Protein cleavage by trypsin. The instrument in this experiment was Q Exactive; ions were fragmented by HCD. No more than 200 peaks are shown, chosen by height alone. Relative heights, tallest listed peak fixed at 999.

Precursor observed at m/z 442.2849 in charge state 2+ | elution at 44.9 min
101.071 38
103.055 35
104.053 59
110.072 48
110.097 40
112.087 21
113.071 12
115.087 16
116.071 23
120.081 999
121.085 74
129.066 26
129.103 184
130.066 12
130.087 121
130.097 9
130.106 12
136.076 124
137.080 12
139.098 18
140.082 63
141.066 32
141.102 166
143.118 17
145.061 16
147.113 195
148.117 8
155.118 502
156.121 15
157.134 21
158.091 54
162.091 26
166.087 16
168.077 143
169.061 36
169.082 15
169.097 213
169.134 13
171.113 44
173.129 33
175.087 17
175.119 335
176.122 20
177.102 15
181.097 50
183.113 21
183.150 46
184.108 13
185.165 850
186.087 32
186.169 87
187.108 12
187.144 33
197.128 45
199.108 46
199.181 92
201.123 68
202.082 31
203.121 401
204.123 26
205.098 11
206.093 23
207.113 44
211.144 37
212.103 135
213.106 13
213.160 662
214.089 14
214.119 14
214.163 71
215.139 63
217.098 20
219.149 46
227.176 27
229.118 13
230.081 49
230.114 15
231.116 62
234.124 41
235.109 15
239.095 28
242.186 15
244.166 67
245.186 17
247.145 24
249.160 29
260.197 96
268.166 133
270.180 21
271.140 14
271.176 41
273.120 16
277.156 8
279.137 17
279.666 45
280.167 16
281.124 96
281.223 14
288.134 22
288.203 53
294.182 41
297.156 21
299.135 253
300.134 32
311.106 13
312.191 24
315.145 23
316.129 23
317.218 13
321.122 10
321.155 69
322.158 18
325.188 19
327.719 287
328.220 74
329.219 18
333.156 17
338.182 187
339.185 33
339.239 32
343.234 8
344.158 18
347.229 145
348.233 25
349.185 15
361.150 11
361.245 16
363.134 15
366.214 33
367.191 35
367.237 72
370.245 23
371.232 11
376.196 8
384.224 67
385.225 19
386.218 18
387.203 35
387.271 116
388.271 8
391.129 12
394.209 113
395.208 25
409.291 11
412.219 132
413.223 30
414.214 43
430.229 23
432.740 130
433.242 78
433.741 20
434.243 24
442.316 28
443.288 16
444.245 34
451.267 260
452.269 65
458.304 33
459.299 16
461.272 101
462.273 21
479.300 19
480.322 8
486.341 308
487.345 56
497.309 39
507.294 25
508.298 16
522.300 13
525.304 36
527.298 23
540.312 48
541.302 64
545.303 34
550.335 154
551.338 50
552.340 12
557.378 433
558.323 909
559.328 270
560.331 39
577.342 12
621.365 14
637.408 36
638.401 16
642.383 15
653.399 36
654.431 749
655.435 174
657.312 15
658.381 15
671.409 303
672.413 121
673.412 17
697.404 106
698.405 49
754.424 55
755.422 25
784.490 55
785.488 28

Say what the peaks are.
147.11: y1 +K, 260.20: y2 +L, 347.23: y3 +S, 461.27: y4 +N, 558.32: y5 +P, 279.67: y5^2+, 671.41: y6 +I, 784.49: y7 +L, 213.16: b2 +VL, 129.10: y1-18, 130.09: y1-17, 242.19: y2-18, 329.22: y3-18, 444.25: y4-17, 540.31: y5-18, 541.30: y5-17, 653.40: y6-18, 185.17: a2, 281.12: internal PNS-18, 299.14: internal PNS, 325.19: internal IPN, 412.22: internal IPNS, 148.12: y1 isotope, 186.17: a2 isotope, 214.16: b2 isotope, 280.17: y5^2+ isotope, 348.23: y3 isotope, 413.22: internal IPNS isotope, 462.27: y4 isotope, 559.33: y5 isotope, 560.33: y5 2nd isotope, 672.41: y6 isotope, 673.41: y6 2nd isotope, 785.49: y7 isotope

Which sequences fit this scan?
VLIPNSLK (high, 99%)

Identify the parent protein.
LD47970p (anon-WO0172774.58, Q9VTZ7), residues 469 to 476.

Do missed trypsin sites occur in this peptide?
Zero missed sites.

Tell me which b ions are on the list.
b2.